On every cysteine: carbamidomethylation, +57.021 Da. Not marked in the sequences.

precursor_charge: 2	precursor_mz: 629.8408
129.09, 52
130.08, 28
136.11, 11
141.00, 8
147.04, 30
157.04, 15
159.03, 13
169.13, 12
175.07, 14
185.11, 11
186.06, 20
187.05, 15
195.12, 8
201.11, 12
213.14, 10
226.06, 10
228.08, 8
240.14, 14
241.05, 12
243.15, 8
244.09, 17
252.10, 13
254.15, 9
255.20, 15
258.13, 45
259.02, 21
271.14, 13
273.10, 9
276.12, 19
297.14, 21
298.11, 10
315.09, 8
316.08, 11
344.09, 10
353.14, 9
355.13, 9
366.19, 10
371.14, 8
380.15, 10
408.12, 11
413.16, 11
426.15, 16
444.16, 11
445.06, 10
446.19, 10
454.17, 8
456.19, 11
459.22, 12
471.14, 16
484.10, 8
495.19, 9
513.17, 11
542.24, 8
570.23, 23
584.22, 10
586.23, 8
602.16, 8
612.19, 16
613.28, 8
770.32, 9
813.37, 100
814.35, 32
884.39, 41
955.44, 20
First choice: (carb)-ARVTVQDAVEK [0.85]
Molecular formula: C52H91N17O19
Precursor error: -0.5 ppm
Share of listed intensity explained: 42%
Backbone bonds with an ion: 7 of 10
Source protein: DNA-directed RNA polymerase subunit omega (rpoZ, P0A802)
Residues: 2-12
Taxon: Escherichia coli
Precursor neutral mass: 1257.667 Da
Residues whose order the peaks leave open: A1-R2, V3-T4, Q6-D7
Marked peaks:
  813.37 b7
  129.09 y1-H2O
  258.13 y2-H2O
  884.39 b8
  814.35 b7 isotope
  147.04 y1
  570.23 b5
  276.12 y2
  471.14 b4
  271.14 b2
  446.19 y4
  254.15 b2-NH3
  353.14 b3-NH3
  770.32 y7-H2O
  243.15 a2
  454.17 b4-NH3

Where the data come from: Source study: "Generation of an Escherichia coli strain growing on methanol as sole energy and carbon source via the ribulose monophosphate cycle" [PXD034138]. The specimen is from Escherichia coli. Experimental condition: material: cells. The peptides result from digestion with trypsin. The instrument used was Orbitrap Fusion Lumos. Expect fragment mass errors of up to 0.5 m/z.